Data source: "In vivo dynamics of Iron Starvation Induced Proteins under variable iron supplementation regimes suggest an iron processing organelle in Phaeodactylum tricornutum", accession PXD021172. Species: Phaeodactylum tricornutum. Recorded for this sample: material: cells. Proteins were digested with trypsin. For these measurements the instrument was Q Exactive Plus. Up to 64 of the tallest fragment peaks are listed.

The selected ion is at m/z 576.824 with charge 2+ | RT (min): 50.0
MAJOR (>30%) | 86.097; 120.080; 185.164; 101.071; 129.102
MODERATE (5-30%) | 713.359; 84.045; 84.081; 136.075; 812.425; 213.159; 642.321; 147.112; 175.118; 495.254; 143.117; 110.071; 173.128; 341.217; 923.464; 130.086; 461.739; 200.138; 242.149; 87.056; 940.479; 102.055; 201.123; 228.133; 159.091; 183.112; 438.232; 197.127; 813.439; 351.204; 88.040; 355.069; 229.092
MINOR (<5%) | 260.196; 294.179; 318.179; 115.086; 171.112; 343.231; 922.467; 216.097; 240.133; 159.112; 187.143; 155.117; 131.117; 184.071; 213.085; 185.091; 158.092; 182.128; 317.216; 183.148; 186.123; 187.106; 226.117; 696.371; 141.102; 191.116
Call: VLQVAFGSGFK, probability 99%
Theoretical neutral mass: 1151.6339 Da; Intensity explained: 72%; From protein: 3-ketoacyl-CoA synthase (kas, Q2TNU6); Location: 526-536; Species: Phaeodactylum tricornutum; Measured neutral mass: 1151.633 Da; Residues the ladder does not order: V1-L2
Fragment matches:
84.045 Imm-Q-NH3
84.081 Imm-K-NH3
86.097 Imm-L/I
101.071 Imm-Q
120.080 Imm-F
129.102 y1-H2O
130.086 y1-NH3
143.117 internal VA-CO
147.112 y1
171.112 internal VA
185.164 a2
200.138 internal QV-CO
213.159 b2
228.133 internal QV
242.149 internal LQ
294.179 y2
318.179 internal VAF
341.217 b3
351.204 y3
438.232 y4
461.739 y9-H2O++
495.254 y5
642.321 y6
713.359 y7
812.425 y8
922.467 y9-H2O
923.464 y9-NH3
940.479 y9